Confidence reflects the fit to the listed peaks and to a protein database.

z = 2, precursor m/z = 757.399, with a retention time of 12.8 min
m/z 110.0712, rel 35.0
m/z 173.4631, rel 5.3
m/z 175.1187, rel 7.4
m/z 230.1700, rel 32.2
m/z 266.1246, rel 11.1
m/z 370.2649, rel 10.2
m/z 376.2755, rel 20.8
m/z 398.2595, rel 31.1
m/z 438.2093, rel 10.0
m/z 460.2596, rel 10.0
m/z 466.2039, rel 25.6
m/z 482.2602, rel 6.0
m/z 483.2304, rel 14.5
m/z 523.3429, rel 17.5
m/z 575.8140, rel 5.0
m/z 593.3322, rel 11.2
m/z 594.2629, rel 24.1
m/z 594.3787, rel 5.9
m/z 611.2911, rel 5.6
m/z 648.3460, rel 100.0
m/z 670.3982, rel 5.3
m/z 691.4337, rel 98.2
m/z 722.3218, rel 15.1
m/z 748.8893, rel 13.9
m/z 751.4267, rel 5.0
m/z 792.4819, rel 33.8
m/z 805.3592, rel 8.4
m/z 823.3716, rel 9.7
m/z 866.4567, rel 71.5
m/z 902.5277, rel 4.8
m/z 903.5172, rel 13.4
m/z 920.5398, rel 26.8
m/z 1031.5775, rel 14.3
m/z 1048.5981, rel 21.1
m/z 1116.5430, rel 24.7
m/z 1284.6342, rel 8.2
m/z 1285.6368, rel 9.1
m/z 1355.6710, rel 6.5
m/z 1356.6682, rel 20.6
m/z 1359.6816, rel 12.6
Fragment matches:
y1 +K(tmt) 376.2755
y2 +F 523.3429
y3 +A 594.3787
y4 +P 691.4337
y5 +T 792.4819
y6 +Q 920.5398
y7 +Q 1048.5981
y8^2 +H 593.3322
b4 466.2039
b5 +Q 594.2629
b6 +Q 722.3218
b7 +T 823.3716
y6-H2O 902.5277
y6-NH3 903.5172
y7-NH3 1031.5775
b7-H2O 805.3592
a4 438.2093
parent-NH3^2 748.8893
internal QH 266.1246
immonium H 110.0712
tag ion 230.1700
Putative IDs: {"(ac)-ASQHQQTPAFK(tmt)": 0.99}
Backbone bonds with an ion: 8 of 10
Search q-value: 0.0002
Observed mass: 1512.783 Da

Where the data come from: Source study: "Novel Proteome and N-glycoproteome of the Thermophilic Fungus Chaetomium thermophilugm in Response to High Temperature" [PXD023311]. The origin of the sample is Thermochaetoides thermophila. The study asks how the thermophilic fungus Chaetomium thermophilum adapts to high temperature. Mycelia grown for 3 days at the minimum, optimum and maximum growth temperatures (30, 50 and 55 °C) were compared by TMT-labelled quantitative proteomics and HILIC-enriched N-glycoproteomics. Conditions of this sample: strain: CGMCC 3.17990; material: mycelium; medium: CCM medium; time: 3 days growth; temperature: 30, 50 and 55 °C mixed in one TMT set; fraction: 15. The protein sample was treated with trypsin for digestion. MS instrument: Q Exactive Plus | fragmentation: HCD.